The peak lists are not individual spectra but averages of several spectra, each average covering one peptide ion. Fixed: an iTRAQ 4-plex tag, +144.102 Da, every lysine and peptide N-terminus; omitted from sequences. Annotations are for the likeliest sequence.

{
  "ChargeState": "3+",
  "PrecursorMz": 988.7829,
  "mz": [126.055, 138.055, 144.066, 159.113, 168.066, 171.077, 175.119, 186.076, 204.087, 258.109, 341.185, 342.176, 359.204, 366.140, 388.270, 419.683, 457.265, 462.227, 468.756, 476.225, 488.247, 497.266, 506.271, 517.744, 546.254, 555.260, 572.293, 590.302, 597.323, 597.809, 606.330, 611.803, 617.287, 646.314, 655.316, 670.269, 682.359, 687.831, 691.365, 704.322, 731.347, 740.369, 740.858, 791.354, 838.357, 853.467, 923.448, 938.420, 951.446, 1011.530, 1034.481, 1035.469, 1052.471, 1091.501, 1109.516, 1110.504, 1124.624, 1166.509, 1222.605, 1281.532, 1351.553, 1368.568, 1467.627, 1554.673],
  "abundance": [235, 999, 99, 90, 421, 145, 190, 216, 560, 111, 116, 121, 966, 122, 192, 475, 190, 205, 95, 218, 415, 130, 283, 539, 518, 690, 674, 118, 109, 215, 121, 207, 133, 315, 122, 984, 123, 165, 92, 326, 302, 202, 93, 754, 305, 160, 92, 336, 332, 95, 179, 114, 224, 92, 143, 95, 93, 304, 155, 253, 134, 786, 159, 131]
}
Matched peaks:
175.119 y1+
359.204 y3+
488.247 y4+
617.287 y5+
704.322 y6+
791.354 y7+
938.420 y8+
1166.509 y10+
1281.532 y11+
1368.568 y12+
1467.627 y13+
1554.673 y14+
670.269 b4+
838.357 b6+
419.683 b6++
951.446 b7+
476.225 b7++
1109.516 b9+
1222.605 b10+
611.803 b10++
655.316 b11++
342.176 y3-NH3+
1351.553 y12-NH3+
457.265 b3-H3PO4+
572.293 b4-H3PO4+
853.467 b7-H3PO4+
1034.481 b8-H2O+
1035.469 b8-NH3+
517.744 b8-H2O++
1011.530 b9-H3PO4+
1091.501 b9-H2O+
506.271 b9-H3PO4++
546.254 b9-H2O++
1124.624 b10-H3PO4+
606.330 b11-H3PO4++
646.314 b11-H2O++
923.448 a7+
1110.504 b9+ isotope
ID: RSS[Phospho]DPALTGLSTSVSDNNFSSEEPSR (prob. 50%); else RS[Phospho]SDPALTGLSTSVSDNNFSSEEPSR (prob. 45%)
Same sequence; the site is what is uncertain.
Protein's organism: Mus musculus

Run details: Material from Mus musculus was analysed. The spectra were recorded with HCD fragmentation.